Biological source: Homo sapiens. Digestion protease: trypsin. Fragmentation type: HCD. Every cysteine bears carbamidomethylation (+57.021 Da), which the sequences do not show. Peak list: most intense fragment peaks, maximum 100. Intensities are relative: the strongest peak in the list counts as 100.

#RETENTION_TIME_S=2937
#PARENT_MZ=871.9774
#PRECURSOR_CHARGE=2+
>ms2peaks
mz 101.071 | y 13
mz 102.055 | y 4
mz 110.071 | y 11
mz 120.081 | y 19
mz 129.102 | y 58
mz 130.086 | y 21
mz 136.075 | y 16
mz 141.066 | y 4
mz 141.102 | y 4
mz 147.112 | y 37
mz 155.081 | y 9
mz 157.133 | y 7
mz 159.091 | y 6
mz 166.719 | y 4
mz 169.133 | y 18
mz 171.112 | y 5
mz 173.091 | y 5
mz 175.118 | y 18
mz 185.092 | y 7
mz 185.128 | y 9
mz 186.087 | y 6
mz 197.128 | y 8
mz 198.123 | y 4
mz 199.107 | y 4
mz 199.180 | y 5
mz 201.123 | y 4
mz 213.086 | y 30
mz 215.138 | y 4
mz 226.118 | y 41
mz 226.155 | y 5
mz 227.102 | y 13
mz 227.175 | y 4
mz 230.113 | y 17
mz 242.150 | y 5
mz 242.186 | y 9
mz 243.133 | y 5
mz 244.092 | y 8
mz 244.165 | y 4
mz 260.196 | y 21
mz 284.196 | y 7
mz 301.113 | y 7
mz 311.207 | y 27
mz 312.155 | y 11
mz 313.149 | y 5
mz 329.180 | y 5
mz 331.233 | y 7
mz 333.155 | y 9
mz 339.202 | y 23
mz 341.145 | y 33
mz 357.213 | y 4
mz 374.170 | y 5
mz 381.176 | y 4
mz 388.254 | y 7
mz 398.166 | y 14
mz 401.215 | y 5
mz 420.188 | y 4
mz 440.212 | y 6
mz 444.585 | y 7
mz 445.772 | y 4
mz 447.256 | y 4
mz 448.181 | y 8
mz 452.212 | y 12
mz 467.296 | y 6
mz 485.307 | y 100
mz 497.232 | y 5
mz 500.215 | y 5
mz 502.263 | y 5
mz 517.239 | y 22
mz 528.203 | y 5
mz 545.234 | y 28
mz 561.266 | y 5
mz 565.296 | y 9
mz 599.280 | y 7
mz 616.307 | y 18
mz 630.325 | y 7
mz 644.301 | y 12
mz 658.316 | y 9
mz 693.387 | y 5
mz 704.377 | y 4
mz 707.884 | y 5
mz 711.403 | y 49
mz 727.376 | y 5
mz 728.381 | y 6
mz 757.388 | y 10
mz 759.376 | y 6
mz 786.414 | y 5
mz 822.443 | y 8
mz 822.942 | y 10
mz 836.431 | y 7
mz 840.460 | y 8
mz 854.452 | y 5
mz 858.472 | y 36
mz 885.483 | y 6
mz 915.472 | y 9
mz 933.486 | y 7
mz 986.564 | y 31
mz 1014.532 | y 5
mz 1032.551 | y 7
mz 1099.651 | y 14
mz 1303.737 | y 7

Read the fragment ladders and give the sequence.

Precursor: m/z 871.9774; charge: 2+; neutral mass: 1741.940 Da.

Beginning at water plus a proton (19.018), read the y ions from the C-terminus:
y1 147.112: +128.094 = K
y2 260.196: +113.084 = L/I
y3 331.233: +71.037 = A
y4 388.254: +57.021 = G
y5 485.307: +97.053 = P
y7 711.403: +226.096 = a mass that would fit E + P
y8 858.472: +147.069 = F
y9 986.564: +128.092 = K
y10 1099.651: +113.087 = L/I
y12 1303.737: +204.086 = a mass that would fit F + G
Step from the last y ion to MH+: 439.21 = an unread stretch

b series, reading in from the N-terminus, initial value a proton (1.007):
b2 197.128: +196.121 = a mass that would fit P + V
b3 312.155: +115.027 = D
b4 440.212: +128.057 = Q
b5 497.232: +57.020 = G
b6 644.301: +147.069 = F
b7 757.388: +113.087 = L/I
b8 885.483: +128.095 = K
b9 1032.551: +147.068 = F

These singly charged ions give only part of the sequence: {196.121}DQGFLKF{226.096}PGALK. I and L are not distinguished.

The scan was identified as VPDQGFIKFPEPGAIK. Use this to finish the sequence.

Gap 196.121 -> VP (196.121)
Gap 226.096 -> PE (226.095)
Its calculated mass is 1741.940 Da, and the precursor gives 1741.940.

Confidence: 0.99
Fragment assignments:
101.071 immonium Q
102.055 immonium E
120.081 immonium F
129.102 y1-H2O
130.086 y1-NH3
147.112 y1
169.133 a2
197.128 b2
226.118 int PGA
242.150 int GAI
242.186 y2-H2O
260.196 y2
301.113 int DQG
312.155 b3
331.233 y3
333.155 int QGF
339.202 int PGAI
341.145 int PDQ
374.170 int FPE
381.176 int PEPG
388.254 y4
398.166 int PDQG
440.212 b4
448.181 int DQGF
452.212 int PEPGA
485.307 y5
497.232 b5
502.263 int KFPE
545.234 int PDQGF
565.296 int PEPGAI
616.307 a6
644.301 b6
658.316 int PDQGFI
693.387 y7-H2O
707.884 y13-NH3^2
711.403 y7
757.388 b7
822.443 y15^2
822.942 y15^2 iso1
840.460 y8-H2O
858.472 y8
885.483 b8
986.564 y9
1014.532 b9-H2O
1032.551 b9
1099.651 y10
1303.737 y12